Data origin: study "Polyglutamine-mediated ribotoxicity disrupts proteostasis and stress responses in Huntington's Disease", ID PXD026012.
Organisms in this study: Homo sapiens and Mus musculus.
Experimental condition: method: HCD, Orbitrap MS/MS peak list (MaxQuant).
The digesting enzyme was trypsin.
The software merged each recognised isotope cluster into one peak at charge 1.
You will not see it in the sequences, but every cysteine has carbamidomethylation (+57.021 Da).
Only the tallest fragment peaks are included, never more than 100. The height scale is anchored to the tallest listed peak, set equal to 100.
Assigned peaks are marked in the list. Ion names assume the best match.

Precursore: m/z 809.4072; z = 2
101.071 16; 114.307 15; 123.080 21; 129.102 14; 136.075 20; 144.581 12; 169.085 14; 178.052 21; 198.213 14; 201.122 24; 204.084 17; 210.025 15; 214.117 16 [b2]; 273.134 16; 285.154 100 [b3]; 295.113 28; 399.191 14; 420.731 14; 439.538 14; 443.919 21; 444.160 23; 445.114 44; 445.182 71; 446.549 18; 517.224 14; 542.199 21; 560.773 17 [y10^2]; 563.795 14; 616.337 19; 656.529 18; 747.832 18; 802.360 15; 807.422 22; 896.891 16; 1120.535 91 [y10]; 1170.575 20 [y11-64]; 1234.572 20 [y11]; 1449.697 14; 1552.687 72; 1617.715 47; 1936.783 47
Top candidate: VNAVNPTVVM[Oxidation]TPM[Oxidation]GR
Est. probability: 0.90
Not ruled out: -
Mods: oxidation on M10 and oxidation on M13
Theoretical neutral mass: 1616.8014 Da
Precursor mass error: -1.0 ppm
Matched intensity: 25%
Cleavages seen: 4 of 14
Neutral mass: 1616.800 Da
Residues whose order the peaks leave open: V1-N2, P6-R15